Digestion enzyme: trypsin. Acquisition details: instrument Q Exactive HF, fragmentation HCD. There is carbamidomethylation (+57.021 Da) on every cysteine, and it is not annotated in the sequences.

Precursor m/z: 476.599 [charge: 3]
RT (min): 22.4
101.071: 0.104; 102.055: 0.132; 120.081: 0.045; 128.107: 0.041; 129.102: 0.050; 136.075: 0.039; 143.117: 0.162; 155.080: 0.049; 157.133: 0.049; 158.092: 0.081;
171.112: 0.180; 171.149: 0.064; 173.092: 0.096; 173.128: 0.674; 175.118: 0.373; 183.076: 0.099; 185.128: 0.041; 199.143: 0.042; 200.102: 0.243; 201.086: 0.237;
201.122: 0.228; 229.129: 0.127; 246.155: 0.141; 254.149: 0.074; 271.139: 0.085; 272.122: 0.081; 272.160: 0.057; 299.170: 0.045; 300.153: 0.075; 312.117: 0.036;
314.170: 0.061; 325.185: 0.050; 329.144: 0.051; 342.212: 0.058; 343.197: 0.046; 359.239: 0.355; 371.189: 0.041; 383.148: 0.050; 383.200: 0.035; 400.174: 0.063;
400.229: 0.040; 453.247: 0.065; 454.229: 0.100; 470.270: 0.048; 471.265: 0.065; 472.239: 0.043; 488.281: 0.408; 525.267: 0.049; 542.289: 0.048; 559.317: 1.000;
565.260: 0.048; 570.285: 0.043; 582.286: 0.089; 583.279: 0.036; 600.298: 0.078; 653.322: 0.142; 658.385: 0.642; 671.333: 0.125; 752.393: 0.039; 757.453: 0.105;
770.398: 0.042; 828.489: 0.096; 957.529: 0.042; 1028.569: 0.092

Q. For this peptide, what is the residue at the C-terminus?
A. Arginine, R.

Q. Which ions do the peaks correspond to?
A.
559.317,y5
173.128,a2
658.385,y6
488.281,y4
175.118,y1
359.239,y3
200.102,internal-AQ
201.086,internal-AE
201.122,b2
171.112,internal-VA
143.117,internal-VA-CO
653.322,b7-H2O
246.155,y2
102.055,imm(E)
229.129,y2-NH3
671.333,b7
757.453,y7
101.071,imm(Q)
454.229,b5-NH3
183.076,internal-AE-H2O
828.489,y8
173.092,internal-AE-CO
1028.569,y10
582.286,b6-H2O
271.139,internal-AQA
158.092,y1-NH3
272.122,internal-AEA
600.298,b6
300.153,internal-EAV
254.149,b3-H2O
453.247,b5-H2O
171.149,internal-VV-CO
314.170,internal-AEL
342.212,y3-NH3
272.160,b3
329.144,internal-QAE
157.133,internal-LA-CO
542.289,y5-NH3
470.270,y4-H2O
299.170,internal-VAQ
770.398,b8
199.143,internal-VV
957.529,y9
371.189,internal-AEAV
185.128,internal-LA
752.393,b8-H2O

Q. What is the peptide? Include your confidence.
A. {"TVAQAEAVVAELAR": "99%"}

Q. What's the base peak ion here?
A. m/z 559.317 is identified as y5, representing the last 5 residues (AELAR), charge 1+.

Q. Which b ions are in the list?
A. b2, b3, b6, b7 and b8.

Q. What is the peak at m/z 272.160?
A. m/z 272.160 is labelled b3, which refers to the first 3 residues (TVA), charge 1+.

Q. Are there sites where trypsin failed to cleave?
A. Count: 0.